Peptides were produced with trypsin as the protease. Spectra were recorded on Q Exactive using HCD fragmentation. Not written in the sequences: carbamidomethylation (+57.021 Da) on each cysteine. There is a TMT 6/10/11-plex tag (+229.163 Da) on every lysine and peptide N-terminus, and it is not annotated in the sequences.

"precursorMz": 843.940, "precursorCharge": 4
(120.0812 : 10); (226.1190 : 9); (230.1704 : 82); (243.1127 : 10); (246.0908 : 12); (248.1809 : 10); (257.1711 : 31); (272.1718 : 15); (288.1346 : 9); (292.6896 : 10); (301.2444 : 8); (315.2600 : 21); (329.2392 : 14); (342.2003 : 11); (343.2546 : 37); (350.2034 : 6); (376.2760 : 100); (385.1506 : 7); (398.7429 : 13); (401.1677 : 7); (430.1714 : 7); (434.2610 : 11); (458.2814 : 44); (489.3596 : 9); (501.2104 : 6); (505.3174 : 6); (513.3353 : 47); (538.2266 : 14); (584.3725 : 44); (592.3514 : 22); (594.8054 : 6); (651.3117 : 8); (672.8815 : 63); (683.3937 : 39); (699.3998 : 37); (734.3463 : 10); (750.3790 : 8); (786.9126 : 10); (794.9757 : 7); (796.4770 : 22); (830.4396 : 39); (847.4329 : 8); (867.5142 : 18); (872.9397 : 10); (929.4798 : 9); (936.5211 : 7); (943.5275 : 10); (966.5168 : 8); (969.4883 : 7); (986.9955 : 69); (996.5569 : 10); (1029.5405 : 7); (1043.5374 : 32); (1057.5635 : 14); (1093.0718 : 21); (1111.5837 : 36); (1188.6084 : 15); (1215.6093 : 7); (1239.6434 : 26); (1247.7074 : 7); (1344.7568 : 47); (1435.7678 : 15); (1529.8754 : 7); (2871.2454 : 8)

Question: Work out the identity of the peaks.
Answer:
376.28  y1
513.34  y2
257.17  y2^2+
584.37  y3
292.69  y3^2+
699.40  y4
350.20  y4^2+
830.44  y5
943.53  y6
1057.56  y7
1188.61  y8
594.81  y8^2+
969.49  y15^2+
329.24  b1
458.28  b2
683.39  b4
796.48  b5
867.51  b6
996.56  b7
1111.58  b8
1239.64  b9
1435.77  b11
786.91  b12^2+
872.94  b14^2+
929.48  b15^2+
987.00  b16^2+
1043.54  b17^2+
1093.07  b18^2+
1215.61  b20^2+
301.24  a1
226.12  int(PQ)
246.09  int(MN)
342.20  int(LDL)
401.17  int(GDLD)
230.17  cleaved tag

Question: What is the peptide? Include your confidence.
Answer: VEPQLAEDQPVHGDLDLVMNLMDAHK (0.99)

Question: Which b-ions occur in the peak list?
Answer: b1, b2, b4, b5, b6, b7, b8, b9, b11, b12, b14, b15, b16, b17, b18 and b20.

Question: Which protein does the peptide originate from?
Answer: Microtubule-actin cross-linking factor 1, isoforms 6/7 (MACF1, O94854), residues 2807 to 2832.